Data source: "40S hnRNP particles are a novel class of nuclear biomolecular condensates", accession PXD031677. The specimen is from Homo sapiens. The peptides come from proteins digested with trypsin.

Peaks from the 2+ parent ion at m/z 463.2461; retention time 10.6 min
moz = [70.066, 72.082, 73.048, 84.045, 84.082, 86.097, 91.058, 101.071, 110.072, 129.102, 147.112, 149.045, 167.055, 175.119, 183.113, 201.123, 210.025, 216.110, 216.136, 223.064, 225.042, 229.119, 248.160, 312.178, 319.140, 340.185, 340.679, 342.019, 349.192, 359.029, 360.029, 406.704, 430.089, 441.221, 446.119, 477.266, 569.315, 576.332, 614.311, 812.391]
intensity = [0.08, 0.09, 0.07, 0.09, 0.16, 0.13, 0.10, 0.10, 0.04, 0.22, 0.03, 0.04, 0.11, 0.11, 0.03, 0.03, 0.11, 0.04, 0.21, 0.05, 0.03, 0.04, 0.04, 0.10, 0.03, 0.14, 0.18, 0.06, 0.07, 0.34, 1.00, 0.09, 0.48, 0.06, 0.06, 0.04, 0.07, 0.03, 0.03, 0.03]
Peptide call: LDQKEHR
Probability correct: 99%
Modified residues: none
Molecular formula: C38H64N14O13
Monoisotopic mass: 924.4777 Da
Precursor error: -0.1 ppm
Explained intensity: 31%
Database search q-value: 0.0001
From protein: Heterogeneous nuclear ribonucleoprotein A/B (HNRNPAB, Q99729)
Residues: 127-133
Organism: Homo sapiens
Observed mass: 924.478 Da
Peptide ends: one end was not made by the enzyme
Order not fixed by the main ion series: none
Peak identities: 340.68 [y5-NH3++], 84.08 [imm(K-NH3)], 340.19 [y5-H2O++], 86.10 [imm(L/I)], 175.12 [y1], 101.07 [imm(Q)], 312.18 [y2], 406.70 [y6++], 84.05 [imm(E-H2O)], 569.32 [y4], 349.19 [y5++], 441.22 [y3], 229.12 [b2], 110.07 [imm(H)], 812.39 [y6], 201.12 [a2], 614.31 [b5]